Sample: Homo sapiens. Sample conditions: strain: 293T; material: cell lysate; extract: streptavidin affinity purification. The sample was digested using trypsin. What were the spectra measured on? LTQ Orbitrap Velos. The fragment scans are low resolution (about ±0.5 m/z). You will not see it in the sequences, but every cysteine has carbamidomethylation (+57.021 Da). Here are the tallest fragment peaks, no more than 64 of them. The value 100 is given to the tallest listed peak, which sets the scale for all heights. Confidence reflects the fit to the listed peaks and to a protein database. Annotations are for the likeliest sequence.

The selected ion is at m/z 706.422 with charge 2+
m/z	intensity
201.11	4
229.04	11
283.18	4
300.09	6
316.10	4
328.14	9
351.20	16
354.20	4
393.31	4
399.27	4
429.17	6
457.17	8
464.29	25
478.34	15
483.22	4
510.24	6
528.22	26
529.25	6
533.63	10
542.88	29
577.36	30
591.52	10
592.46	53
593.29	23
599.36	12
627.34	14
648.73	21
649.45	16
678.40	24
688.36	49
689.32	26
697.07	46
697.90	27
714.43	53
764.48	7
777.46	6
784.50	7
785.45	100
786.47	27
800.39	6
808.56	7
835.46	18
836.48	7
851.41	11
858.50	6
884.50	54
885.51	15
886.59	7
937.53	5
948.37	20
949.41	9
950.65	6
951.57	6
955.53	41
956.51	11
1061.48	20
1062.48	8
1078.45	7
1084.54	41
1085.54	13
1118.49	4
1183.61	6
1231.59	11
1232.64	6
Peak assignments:
* 351.20 = y3
* 464.29 = y4
* 577.36 = y5
* 714.43 = y6
* 785.45 = y7
* 393.31 = y7²⁺
* 884.50 = y8
* 955.53 = y9
* 478.34 = y9²⁺
* 1084.54 = y10
* 542.88 = y10²⁺
* 1183.61 = y11
* 592.46 = y11²⁺
* 229.04 = b2
* 328.14 = b3
* 457.17 = b4
* 528.22 = b5
* 627.34 = b6
* 835.46 = b8
* 948.37 = b9
* 1061.48 = b10
* 1118.49 = b11
* 1231.59 = b12
* 937.53 = y9-H2O
* 510.24 = b5-H2O
* 201.11 = a2
* 300.09 = a3
* 429.17 = a4
* 697.07 = parent-H2O²⁺
* 529.25 = b5+i
* 786.47 = y7+i
* 836.48 = b8+i
* 885.51 = y8+i
* 949.41 = b9+i
* 956.51 = y9+i
* 1062.48 = b10+i
* 1085.54 = y10+i
* 1232.64 = b12+i
Best match: DLVEAVAHILGIR(+6)
Assignment confidence: very strong, 99%
Elemental formula: C57[13C]6H108N18O18 | Calculated mass: 1410.8290 Da | Explained intensity: 71% | Bond coverage: 11 of 12 | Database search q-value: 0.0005 | Protein: Fatty acid synthase (FASN, P49327) | Location: 2126-2138 | Precursor neutral mass: 1410.829 Da